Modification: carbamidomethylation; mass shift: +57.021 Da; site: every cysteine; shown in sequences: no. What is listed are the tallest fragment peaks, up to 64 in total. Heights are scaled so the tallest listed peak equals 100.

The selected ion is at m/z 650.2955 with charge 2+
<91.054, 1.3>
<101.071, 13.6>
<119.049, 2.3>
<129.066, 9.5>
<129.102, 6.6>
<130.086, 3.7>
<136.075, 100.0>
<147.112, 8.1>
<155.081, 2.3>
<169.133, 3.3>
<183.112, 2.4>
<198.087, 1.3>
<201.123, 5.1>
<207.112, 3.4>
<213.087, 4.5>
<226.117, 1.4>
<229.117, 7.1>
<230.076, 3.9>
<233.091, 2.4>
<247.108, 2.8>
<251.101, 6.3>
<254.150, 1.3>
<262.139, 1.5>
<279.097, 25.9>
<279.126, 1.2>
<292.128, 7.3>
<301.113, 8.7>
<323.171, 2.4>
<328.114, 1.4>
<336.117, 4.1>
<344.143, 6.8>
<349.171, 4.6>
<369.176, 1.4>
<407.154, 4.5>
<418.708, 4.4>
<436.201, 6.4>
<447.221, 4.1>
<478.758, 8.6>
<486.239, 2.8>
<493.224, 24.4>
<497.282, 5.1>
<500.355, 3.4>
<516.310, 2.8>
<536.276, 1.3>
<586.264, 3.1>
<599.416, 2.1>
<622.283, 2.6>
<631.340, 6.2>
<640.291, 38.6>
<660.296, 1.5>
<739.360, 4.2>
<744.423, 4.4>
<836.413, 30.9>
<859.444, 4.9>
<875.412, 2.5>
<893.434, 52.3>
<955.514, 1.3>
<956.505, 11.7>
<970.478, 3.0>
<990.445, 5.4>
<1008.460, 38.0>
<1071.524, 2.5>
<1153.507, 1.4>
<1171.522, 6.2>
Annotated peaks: {"y1": 147.112, "y2": 262.139, "y3": 349.171, "y4": 436.201, "y5": 493.224, "y6": 640.291, "y7": 739.360, "y8": 836.413, "y8++": 418.708, "y9": 893.434, "y9++": 447.221, "y10": 1008.460, "y11": 1171.522, "y11++": 586.264, "b2": 129.066, "b3": 292.128, "b4": 407.154, "b7": 660.296, "y1-H2O": 129.102, "y1-NH3": 130.086, "y6-H2O": 622.283, "y10-H2O": 990.445, "y11-H2O": 1153.507, "a2": 101.071, "int. GP": 155.081, "int. YD-CO": 251.101, "int. GPV": 254.150, "int. YD": 279.097, "int. YDG": 336.117, "int. DGPV": 369.176, "immonium Y": 136.075}
Proposed peptides:
* GAYDGPVFGSSDK, probability 99%
Modifications: none; Monoisotopic mass: 1298.5779 Da; Precursor mass error: -1.1 ppm; Bonds covered: 11 of 12; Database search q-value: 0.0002; Neutral mass: 1298.576 Da; Stretches of unproven order: G1-A2

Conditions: Digestion of the proteins employed trypsin. These spectra were measured on Q Exactive Plus.